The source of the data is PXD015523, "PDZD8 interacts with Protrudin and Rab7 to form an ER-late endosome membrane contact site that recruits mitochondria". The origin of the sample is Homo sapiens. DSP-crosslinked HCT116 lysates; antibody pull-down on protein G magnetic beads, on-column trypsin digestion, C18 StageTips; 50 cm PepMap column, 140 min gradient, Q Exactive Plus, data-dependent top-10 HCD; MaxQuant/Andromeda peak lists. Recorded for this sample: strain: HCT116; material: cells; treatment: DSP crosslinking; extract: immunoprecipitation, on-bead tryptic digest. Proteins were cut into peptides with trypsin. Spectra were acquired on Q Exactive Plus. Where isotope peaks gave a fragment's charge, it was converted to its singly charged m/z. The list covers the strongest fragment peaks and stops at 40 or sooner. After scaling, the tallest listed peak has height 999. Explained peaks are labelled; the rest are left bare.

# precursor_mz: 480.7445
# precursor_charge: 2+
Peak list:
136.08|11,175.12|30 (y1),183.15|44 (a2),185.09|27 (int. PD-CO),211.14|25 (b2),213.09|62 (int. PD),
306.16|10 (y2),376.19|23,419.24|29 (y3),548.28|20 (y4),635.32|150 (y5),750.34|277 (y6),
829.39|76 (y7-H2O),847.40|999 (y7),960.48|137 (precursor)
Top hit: LPDSELMR
Reliability: 99%
Mods: none
Molecular formula: C40H69N11O14S
Theoretical neutral mass: 959.4746 Da
Error: -0.2 ppm
Explained intensity: 98%
Bonds covered: 7 of 7
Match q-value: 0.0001
Source protein: Protrudin (ZFYVE27, Q5T4F4)
Location: 117-124
Species: Homo sapiens
Precursor neutral mass: 959.474 Da
Order not shown by the fragments: none